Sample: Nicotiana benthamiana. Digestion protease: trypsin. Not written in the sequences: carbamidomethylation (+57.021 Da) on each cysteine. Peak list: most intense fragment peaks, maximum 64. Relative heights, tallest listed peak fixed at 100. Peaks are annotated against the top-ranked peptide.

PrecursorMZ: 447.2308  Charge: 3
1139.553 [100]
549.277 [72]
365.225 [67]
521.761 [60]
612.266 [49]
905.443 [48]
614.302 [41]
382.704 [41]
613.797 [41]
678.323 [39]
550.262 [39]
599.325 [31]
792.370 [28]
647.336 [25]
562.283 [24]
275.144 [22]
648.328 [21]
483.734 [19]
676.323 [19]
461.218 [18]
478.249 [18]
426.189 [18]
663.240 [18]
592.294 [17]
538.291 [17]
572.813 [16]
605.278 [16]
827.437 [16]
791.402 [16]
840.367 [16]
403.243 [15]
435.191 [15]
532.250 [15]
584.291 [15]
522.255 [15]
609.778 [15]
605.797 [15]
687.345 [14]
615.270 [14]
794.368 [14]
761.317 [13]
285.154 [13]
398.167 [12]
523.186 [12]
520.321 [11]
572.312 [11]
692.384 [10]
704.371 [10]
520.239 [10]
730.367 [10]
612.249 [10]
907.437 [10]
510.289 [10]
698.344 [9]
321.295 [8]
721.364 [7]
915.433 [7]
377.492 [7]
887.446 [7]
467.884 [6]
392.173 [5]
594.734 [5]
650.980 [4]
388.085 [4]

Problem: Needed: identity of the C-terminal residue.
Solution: Arginine, i.e. R.

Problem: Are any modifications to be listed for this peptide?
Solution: No.

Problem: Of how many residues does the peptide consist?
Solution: Peptide length = 12 residues.

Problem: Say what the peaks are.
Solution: y4 549.28 | y4^2 275.14 | y7 792.37 | y8 905.44 | y9^2 521.76 | y10 1139.55 | y11^2 613.80 | b8 791.40 | y3-17 435.19 | y4-17 532.25 | y8-18 887.45 | y11-17^2 605.28 | y11^2 iso1 614.30

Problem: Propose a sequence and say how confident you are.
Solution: LSPHIDGAPNYR
Reliability: 99%